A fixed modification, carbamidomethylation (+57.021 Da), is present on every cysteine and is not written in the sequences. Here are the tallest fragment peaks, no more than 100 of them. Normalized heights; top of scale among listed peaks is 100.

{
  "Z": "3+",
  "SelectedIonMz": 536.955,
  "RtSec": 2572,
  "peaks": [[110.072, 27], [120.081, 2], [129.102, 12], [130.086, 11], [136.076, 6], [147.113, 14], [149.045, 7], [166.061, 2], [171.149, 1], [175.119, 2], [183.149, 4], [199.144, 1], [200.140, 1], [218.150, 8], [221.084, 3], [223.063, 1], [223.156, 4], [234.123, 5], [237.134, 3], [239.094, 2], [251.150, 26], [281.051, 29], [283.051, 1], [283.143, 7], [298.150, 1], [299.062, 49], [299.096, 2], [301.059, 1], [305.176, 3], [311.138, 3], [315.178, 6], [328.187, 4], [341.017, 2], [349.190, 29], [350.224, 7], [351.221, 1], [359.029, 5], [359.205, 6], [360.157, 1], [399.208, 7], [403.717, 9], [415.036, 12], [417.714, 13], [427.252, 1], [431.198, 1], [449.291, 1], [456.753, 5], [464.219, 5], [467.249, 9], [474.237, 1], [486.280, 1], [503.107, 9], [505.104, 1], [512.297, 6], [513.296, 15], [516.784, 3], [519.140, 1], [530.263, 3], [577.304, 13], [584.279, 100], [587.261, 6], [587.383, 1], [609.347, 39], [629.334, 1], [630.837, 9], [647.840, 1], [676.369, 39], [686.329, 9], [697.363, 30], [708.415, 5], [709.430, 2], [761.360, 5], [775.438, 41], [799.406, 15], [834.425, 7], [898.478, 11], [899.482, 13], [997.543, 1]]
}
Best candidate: SARPGDLHVVLDMAK
P(correct): 0.99
Other candidates: nothing close
Theoretical neutral mass: 1607.8454 Da
Intensity explained: 59%
Source protein: Pre-rRNA-processing protein TSR1 homolog (TSR1, Q2NL82)
Residues: 137-151
Observed mass: 1607.843 Da
Assigned peaks: 147.11 y1+, 218.15 y2+, 349.19 y3+, 464.22 y4+, 577.30 y5+, 676.37 y6+, 775.44 y7+, 456.75 y8++, 513.30 y9++, 647.84 y12++, 315.18 b3+, 584.28 b6+, 697.36 b7+, 834.43 b8+, 417.71 b8++, 467.25 b9++, 516.78 b10++, 630.84 b12++, 129.10 y1-H2O+, 130.09 y1-NH3+, 200.14 y2-H2O+, 298.15 b3-NH3+, 171.15 internal-VV-CO, 199.14 internal-VV, 223.16 internal-LH-CO, 237.13 internal-HV, 251.15 internal-LH, 328.19 internal-VLD, 360.16 internal-LDM, 427.25 internal-VVLD, 431.20 internal-LDMA, 110.07 imm(H)

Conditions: Biological source: Homo sapiens. These are HCD spectra.